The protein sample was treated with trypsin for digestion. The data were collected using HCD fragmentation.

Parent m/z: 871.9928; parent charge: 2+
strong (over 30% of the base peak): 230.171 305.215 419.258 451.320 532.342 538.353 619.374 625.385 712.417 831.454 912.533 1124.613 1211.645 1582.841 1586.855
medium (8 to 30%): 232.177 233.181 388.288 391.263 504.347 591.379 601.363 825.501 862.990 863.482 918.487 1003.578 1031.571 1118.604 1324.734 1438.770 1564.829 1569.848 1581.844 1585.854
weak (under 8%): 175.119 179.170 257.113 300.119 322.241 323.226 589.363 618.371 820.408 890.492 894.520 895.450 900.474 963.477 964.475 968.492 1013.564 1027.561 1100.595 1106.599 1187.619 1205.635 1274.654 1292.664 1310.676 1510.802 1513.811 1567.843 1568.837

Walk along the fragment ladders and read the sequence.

The 2+ precursor ion, m/z 871.9928, has neutral mass 1741.971 Da.

y ions: C-terminus first, starting mass water plus a proton (19.018):
y1 451.320: +432.302 = K(+304.21)
y2 538.353: +87.033 = S
y3 625.385: +87.032 = S
y4 712.417: +87.032 = S
y5 825.501: +113.084 = L/I
y6 912.533: +87.032 = S
y7 1027.561: +115.028 = D
y8 1124.613: +97.052 = P
y9 1211.645: +87.032 = S
y10 1324.734: +113.089 = L/I
The last y ion falls 418.24 short of MH+, which corresponds to N with the terminal +304.21

b ions in order from the N-terminus, measured from a proton (1.007):
b1 419.258: +418.251 = N with the terminal +304.21
b2 532.342: +113.084 = L/I
b3 619.374: +87.032 = S
b5 831.454: +212.080 = a gap that fits D + P (order open)
b6 918.487: +87.033 = S
b7 1031.571: +113.084 = L/I
b8 1118.604: +87.033 = S
b9 1205.635: +87.031 = S
b10 1292.664: +87.029 = S
MH+ - H2O - last b ion: 432.30 = K(+304.21)

With a calculated mass of 1741.971 Da, (tmtpro)-NLSPDSLSSSK(tmtpro) is the matched peptide. The masses do not tell L from I, so that choice is not read from the ladders.

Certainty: confident
Peak assignments:
300.119 → internal SPD
305.215 → cleaved tag
391.263 → a1
419.258 → b1
451.320 → y1
504.347 → a2
532.342 → b2
538.353 → y2
591.379 → a3
601.363 → b3-H2O
619.374 → b3
625.385 → y3
712.417 → y4
825.501 → y5
831.454 → b5
862.990 → p-H2O++
863.482 → p-NH3++
890.492 → a6
894.520 → y6-H2O
900.474 → b6-H2O
912.533 → y6
918.487 → b6
1003.578 → a7
1013.564 → b7-H2O
1027.561 → y7
1031.571 → b7
1100.595 → b8-H2O
1106.599 → y8-H2O
1118.604 → b8
1124.613 → y8
1187.619 → b9-H2O
1205.635 → b9
1211.645 → y9
1274.654 → b10-H2O
1292.664 → b10
1324.734 → y10